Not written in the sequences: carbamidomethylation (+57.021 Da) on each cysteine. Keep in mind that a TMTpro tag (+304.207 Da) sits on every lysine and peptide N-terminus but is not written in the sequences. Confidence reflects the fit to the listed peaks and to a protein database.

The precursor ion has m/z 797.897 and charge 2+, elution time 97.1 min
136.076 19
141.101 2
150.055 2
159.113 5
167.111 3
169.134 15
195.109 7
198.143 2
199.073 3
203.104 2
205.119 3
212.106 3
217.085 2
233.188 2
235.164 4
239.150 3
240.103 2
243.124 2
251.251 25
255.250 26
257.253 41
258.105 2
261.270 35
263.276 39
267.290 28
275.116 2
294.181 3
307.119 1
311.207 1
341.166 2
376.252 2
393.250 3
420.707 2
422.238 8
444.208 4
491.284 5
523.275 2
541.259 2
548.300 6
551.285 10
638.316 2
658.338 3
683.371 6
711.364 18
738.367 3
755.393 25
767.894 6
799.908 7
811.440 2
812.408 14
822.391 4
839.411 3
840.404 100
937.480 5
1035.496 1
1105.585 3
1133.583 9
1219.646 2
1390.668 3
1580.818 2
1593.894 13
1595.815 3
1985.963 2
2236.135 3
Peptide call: ADGYEPPVQESV (99%)
Calculated monoisotopic mass: 1593.7847 Da
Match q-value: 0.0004
Order taken from the database: P7-V8, Q9-E10, S11-V12
Explained peaks: 205.119 -> y2, 658.338 -> y6, 755.393 -> y7, 376.252 -> b1, 491.284 -> b2, 548.300 -> b3, 711.364 -> b4, 840.404 -> b5, 1133.583 -> b8, 1390.668 -> b10, 444.208 -> y4-H2O, 738.367 -> y7-NH3, 822.391 -> b5-H2O, 683.371 -> a4, 812.408 -> a5, 1105.585 -> a8, 294.181 -> PPV internal, 422.238 -> PPVQ internal, 541.259 -> PVQES internal, 551.285 -> PPVQE internal, 638.316 -> PPVQES internal, 136.076 -> immonium Y

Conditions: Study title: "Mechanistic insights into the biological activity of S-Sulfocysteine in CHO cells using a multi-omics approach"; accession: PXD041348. Derived from Cricetulus griseus. The study examines how S-sulfocysteine, a cysteine derivative used in feeds, is taken up and metabolized by antibody-producing CHO-K1 GS cells during a fed-batch process. Cells fed cysteine or S-sulfocysteine were sampled over culture days for metabolomics and TMT-based proteomics. These runs are high-pH fractions of one TMT-multiplexed day-10 proteome sample. Sample conditions: run type: fraction series; strain: CHO-K1 GS; material: cells; extract: tryptic peptides, high pH reversed-phase fraction; fraction: fraction 2. Proteolysis: trypsin. Instrument = timsTOF Pro.